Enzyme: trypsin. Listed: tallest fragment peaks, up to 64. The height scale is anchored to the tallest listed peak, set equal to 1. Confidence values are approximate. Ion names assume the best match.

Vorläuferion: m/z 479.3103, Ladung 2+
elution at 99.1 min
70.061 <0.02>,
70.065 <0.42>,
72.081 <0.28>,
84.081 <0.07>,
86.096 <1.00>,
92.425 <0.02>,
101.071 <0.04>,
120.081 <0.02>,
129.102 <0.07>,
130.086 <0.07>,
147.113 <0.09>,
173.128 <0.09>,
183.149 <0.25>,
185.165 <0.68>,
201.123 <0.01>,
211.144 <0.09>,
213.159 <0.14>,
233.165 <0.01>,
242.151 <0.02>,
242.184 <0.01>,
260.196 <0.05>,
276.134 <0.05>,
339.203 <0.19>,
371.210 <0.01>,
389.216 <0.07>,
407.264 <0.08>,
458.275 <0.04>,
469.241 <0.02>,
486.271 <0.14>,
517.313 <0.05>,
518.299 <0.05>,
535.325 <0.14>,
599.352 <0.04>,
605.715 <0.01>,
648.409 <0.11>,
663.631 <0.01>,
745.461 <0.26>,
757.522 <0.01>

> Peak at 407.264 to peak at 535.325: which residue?
A gap of 128.061 fits glutamine (Q), residue mass 128.059.

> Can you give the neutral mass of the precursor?
Mass (neutral) 956.606 Da, computed as (m/z − 1.00728) × 2.

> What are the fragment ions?
147.113 y1, 260.196 y2, 407.264 y3, 535.325 y4, 648.409 y5, 745.461 y6, 213.159 b2, 129.102 y1-18, 130.086 y1-17, 517.313 y4-18, 518.299 y4-17, 185.165 a2, 183.149 internal PI-28, 211.144 internal PI, 242.151 internal IQ, 276.134 internal QF, 339.203 internal PIQ, 389.216 internal IQF, 486.271 internal PIQF, 599.352 internal PIQFL, 70.065 Imm-P, 72.081 Imm-V, 84.081 Imm-K-17, 86.096 Imm-L/I, 101.071 Imm-Q, 120.081 Imm-F

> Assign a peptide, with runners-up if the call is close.
- IVPIQFLK (near certain)

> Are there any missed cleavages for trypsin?
There are none.